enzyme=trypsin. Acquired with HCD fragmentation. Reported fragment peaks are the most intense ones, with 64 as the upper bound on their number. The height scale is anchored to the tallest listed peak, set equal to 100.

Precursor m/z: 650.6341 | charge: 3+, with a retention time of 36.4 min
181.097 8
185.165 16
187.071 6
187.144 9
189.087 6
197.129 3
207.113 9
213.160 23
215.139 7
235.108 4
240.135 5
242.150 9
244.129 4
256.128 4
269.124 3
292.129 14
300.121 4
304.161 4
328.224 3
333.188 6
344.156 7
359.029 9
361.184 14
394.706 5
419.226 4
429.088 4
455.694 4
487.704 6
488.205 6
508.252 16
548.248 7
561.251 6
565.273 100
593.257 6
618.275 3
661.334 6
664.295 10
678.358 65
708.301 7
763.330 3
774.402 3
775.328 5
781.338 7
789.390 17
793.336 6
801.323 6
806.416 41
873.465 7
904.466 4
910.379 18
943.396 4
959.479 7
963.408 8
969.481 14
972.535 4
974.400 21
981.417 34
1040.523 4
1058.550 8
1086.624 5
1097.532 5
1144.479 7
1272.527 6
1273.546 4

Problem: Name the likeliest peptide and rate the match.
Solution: STEKDGYEAYQLGFGER
Match confidence: high, 99%

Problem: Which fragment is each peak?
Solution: 565.273 y5, 678.358 y6, 806.416 y7, 981.417 b9, 910.379 b8, 789.390 y7-17, 508.252 y4, 292.129 internal YQ, 969.481 y8, 361.184 y3, 242.150 internal QL, 207.113 internal AY-28, 181.097 y3^2, 963.408 b9-18, 344.156 y3-17, 1144.479 b10, 548.248 y5-17, 781.338 b7, 561.251 b5, 189.087 b2, 661.334 y6-17, 187.071 internal GE, 394.706 y7-18^2, 455.694 b8^2, 1040.523 y9, 300.121 b3-18, 235.108 internal AY, 244.129 internal KD, 304.161 y2, 763.330 b7-18, 618.275 b6

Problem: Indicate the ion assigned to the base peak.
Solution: It is y5 at m/z 565.273: the last 5 residues (GFGER), charge 1+.

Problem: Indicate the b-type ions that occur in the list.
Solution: b2, b5, b6, b7, b8, b9 and b10.

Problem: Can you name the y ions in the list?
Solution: y2, y3, y4, y5, y6, y7, y8 and y9.